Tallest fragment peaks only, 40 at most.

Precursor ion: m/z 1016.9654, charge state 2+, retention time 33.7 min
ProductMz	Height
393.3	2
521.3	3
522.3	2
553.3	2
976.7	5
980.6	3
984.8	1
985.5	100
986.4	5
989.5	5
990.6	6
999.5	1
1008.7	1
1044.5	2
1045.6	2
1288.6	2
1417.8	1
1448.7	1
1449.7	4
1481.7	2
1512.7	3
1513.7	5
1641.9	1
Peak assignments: 393.3 (b1); 521.3 (b2); 522.3 (b2 M+1); 553.3 (y5); 989.5 (b6); 1044.5 (y9); 1512.7 (y13)
Candidates:
1. [+229.1629]-YQPQQDM[+15.9949]SQEGYGTR | 0.90
Chemical formula: C82[13C]4H130N23[15N]O31S
Calculated mass: 2031.9159 Da
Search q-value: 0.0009
Residues the ladder does not order: P3-D6, M7-E10, G11-R15

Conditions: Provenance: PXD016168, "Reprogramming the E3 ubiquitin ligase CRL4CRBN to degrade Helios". Derived from Homo sapiens. Digestion enzyme: trypsin. Instrument: Orbitrap Fusion Lumos; fragmentation: CID. Fragments were measured at unit resolution, so match them within 0.5 m/z.